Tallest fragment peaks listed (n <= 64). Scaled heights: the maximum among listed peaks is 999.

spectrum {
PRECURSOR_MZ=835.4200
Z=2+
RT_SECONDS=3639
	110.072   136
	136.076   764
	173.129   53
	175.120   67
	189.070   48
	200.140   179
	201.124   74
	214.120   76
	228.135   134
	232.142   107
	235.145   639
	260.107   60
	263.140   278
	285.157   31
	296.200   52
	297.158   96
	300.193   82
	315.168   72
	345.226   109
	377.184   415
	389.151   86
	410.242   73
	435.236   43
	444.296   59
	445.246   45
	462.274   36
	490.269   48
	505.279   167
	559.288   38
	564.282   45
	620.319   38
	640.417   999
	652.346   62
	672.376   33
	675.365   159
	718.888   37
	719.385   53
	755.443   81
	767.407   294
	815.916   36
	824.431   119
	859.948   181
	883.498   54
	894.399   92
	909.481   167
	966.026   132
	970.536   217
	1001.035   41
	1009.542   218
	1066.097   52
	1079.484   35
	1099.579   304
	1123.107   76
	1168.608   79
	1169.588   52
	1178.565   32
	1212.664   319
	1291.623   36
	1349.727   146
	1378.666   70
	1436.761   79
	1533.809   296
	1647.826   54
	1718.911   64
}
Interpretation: MGAEIGATTSVFPFNK (moderate)
Neutral mass: 1668.825 Da
Fragment assignments: 189.070 = b2 | 260.107 = b3 | 389.151 = b4 | 505.279 = y4 | 652.346 = y5 | 1168.608 = y11

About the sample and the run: The sample was sourced from Saccharomyces cerevisiae. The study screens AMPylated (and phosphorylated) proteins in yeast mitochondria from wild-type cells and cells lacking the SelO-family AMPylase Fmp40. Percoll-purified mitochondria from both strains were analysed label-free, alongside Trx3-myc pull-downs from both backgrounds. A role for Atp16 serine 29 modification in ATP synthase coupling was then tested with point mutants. The proteins were cleaved with trypsin. Tandem mass spectra were obtained by HCD.